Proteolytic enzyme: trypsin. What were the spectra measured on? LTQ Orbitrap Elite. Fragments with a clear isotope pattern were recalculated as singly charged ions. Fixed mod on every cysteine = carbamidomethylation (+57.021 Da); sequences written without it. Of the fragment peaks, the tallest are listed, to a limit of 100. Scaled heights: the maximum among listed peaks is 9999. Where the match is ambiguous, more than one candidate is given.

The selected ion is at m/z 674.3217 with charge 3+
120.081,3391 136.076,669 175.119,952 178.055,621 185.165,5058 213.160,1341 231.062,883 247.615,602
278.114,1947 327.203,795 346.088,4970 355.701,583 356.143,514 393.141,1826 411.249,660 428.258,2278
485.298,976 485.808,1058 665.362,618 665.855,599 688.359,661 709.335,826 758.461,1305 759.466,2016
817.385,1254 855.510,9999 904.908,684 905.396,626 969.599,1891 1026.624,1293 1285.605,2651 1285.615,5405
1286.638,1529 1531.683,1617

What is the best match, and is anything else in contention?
{"VINYDMPEEIENYVHR": "99%"}

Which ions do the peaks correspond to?
m/z 136.076: immonium Y
m/z 175.119: y1
m/z 185.165: a2
m/z 213.160: b2
m/z 327.203: b3
m/z 356.143: internal PEE
m/z 393.141: internal NYD
m/z 411.249: y3
m/z 688.359: y5
m/z 817.385: y6
m/z 904.908: y14 2+
m/z 1285.615: y10
m/z 1531.683: y12

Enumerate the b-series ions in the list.
b2 and b3.